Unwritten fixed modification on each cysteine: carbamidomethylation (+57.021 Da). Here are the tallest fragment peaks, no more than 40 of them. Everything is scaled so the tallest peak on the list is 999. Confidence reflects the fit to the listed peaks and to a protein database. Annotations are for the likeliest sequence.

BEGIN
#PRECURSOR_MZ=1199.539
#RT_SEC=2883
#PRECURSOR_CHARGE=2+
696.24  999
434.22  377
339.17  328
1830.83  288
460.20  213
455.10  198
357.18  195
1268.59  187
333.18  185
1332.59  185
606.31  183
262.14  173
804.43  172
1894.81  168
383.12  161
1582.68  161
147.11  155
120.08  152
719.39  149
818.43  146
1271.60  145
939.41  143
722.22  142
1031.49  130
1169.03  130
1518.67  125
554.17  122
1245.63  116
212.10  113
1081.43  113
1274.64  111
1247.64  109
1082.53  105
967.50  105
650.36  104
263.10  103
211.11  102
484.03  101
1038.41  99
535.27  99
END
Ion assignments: [(339.17, "b3-H2O"), (1830.83, "y17-CH4SO"), (357.18, "b3"), (1268.59, "y12-CH4SO"), (1332.59, "y12"), (804.43, "y8-CH4SO"), (1894.81, "y17"), (1582.68, "y14"), (120.08, "imm. F"), (939.41, "y17-NH3++"), (1031.49, "y9"), (1082.53, "y10-CH4SO"), (967.50, "y9-CH4SO"), (650.36, "y6"), (211.11, "b2-H2O")]
Suggested sequence: EVQFPNTSYGEDYAM[Oxidation]GLAFSR
Chance of being right: 0.90
Alternative assignments: none close
Modifications: oxidation on M15; Monoisotopic mass: 2397.0583 Da; Measured neutral mass: 2397.063 Da

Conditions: Source organism: Prevotella intermedia ATCC 25611 = DSM 20706. Sample conditions: strain: ATCC 25611. Proteolysis was carried out with trypsin. The instrument used was Orbitrap Fusion Lumos.